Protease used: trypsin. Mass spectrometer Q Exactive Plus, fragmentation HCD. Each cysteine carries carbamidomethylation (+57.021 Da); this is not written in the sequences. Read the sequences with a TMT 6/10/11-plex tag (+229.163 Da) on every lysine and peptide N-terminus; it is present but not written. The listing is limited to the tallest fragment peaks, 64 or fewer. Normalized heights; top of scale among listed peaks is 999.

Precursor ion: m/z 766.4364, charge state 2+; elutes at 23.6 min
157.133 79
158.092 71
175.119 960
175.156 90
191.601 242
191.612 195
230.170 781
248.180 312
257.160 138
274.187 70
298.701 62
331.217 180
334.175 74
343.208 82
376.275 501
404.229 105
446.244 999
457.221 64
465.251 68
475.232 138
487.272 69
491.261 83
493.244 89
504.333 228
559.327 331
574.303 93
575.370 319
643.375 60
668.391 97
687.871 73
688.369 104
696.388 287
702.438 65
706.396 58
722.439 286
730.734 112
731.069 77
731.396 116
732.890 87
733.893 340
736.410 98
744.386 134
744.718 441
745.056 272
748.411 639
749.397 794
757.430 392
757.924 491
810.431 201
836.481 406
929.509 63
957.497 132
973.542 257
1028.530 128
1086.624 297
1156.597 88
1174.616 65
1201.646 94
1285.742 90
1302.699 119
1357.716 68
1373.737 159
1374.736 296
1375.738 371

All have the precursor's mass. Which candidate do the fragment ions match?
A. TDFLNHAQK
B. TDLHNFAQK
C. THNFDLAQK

Choice B (TDLHNFAQK).

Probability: 0.99
What each peak is:
b2 446.244
tag ion 230.170
y1 376.275
parent-NH3^2 757.924
y5 836.481
parent-H2O^2 757.430
b3 559.327
y3 575.370
y7 1086.624
b4 696.388
y4 722.439
y6 973.542
y2 504.333
b5 810.431
b1 331.217
b6 957.497
b7 1028.530
a4 668.391
y8 1201.646
b8 1156.597
y6^2 487.272